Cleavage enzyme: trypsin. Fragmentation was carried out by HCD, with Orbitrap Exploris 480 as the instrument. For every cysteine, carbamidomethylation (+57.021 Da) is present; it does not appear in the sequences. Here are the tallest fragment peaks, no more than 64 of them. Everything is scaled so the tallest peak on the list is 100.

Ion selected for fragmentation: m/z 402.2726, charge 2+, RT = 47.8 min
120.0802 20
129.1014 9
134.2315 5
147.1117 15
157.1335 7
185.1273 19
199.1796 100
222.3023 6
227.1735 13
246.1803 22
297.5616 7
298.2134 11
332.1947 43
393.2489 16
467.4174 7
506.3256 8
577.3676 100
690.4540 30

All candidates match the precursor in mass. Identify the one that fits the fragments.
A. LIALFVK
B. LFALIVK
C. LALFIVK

Answer: A
Matched b and y ion counts: 8 for A, 4 for B and 6 for C.

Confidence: almost certain
Assigned peaks:
- 120.0802: imm. F
- 129.1014: y1-H2O
- 147.1117: y1
- 157.1335: IA-CO internal
- 185.1273: IA internal
- 199.1796: a2
- 227.1735: b2
- 246.1803: y2
- 298.2134: b3
- 332.1947: ALF internal
- 393.2489: y3
- 506.3256: y4
- 577.3676: y5
- 690.4540: y6